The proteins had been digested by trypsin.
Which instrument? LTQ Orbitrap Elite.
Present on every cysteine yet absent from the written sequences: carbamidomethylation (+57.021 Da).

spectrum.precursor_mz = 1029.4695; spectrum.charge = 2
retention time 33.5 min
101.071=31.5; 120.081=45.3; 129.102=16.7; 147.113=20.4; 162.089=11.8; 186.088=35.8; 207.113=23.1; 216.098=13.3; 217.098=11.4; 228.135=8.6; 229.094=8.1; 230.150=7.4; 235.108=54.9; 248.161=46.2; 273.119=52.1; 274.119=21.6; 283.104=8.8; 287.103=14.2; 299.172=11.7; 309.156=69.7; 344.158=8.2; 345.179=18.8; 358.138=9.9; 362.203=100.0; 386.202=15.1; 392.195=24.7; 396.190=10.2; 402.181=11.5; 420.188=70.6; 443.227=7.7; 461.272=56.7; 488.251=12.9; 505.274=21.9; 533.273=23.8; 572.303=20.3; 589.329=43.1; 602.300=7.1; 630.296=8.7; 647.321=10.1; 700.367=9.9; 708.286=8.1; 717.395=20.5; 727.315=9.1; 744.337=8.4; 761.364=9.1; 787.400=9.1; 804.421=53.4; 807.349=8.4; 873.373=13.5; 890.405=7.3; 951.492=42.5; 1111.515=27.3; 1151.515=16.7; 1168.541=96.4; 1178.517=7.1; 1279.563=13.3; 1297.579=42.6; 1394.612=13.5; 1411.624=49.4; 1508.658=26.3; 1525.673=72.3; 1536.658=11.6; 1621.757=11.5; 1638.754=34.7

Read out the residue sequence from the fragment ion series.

Since the precursor at m/z 1029.4695 has charge 2+, its neutral mass is 2056.924 Da.

y ladder, starting at 19.018 for water plus a proton, read from the C-terminus:
y1 147.113: +128.095 = K
y2 248.161: +101.048 = T
y3 362.203: +114.042 = N
y4 461.272: +99.069 = V
y5 589.329: +128.057 = Q
y6 717.395: +128.066 = Q
y7 804.421: +87.026 = S
y8 951.492: +147.071 = F
y9 1111.515: +160.023 = C(+57.02)
y10 1168.541: +57.026 = G
y11 1297.579: +129.038 = E
y12 1411.624: +114.045 = N
y13 1525.673: +114.049 = N
y14 1638.754: +113.081 = L/I
From the last y ion to the whole peptide (MH+): 419.18 = a stretch that the mass alone does not identify

b ions in order from the N-terminus, measured from a proton (1.007):
b2 235.108: +234.101 = possibly A + Y, or F + S, or H + P (order not shown)
b4 420.188: +185.080 = possibly A + N, or G + Q (order not shown)
b5 533.273: +113.085 = L/I
b6 647.321: +114.048 = N
b7 761.364: +114.043 = N
b8 890.405: +129.041 = E

Partial sequence: {234.101}{185.080}LNNEGCFSQQVNTK. Read L as L or I.

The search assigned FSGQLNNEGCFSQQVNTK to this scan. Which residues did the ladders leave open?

234.101 Da is FS, whose residues add up to 234.100.
185.080 Da is GQ, whose residues add up to 185.080.
The whole peptide comes to 2056.927 Da, against 2056.924 measured.

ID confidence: 99%
Ion assignments: 147.11 is y1+ +K, 248.16 is y2+ +T, 362.20 is y3+ +N, 461.27 is y4+ +V, 589.33 is y5+ +Q, 717.40 is y6+ +Q, 804.42 is y7+ +S, 951.49 is y8+ +F, 1111.52 is y9+ +C, 1168.54 is y10+ +G, 1297.58 is y11+ +E, 1411.62 is y12+ +N, 1525.67 is y13+ +N, 1638.75 is y14+ +L, 235.11 is b2+ +FS, 420.19 is b4+ +GQ, 533.27 is b5+ +L, 647.32 is b6+ +N, 761.36 is b7+ +N, 890.41 is b8+ +E, 129.10 is y1-H2O+, 230.15 is y2-H2O+, 345.18 is y3-NH3+, 572.30 is y5-NH3+, 700.37 is y6-NH3+, 787.40 is y7-NH3+, 1151.52 is y10-NH3+, 1279.56 is y11-H2O+, 1394.61 is y12-NH3+, 1508.66 is y13-NH3+, 217.10 is b2-H2O+, 274.12 is b3-H2O+, 402.18 is b4-H2O+, 630.30 is b6-NH3+, 744.34 is b7-NH3+, 873.37 is b8-NH3+, 207.11 is a2+, 392.20 is a4+, 505.27 is a5+, 186.09 is internal-GQ, 216.10 is internal-SQ, 228.14 is internal-LN, 229.09 is internal-NN, 273.12 is internal-SGQ, 299.17 is internal-GQL, 344.16 is internal-SQQ, 358.14 is internal-NNE, 386.20 is internal-SGQL, 443.23 is internal-SQQV, 101.07 is Q immonium, 120.08 is F immonium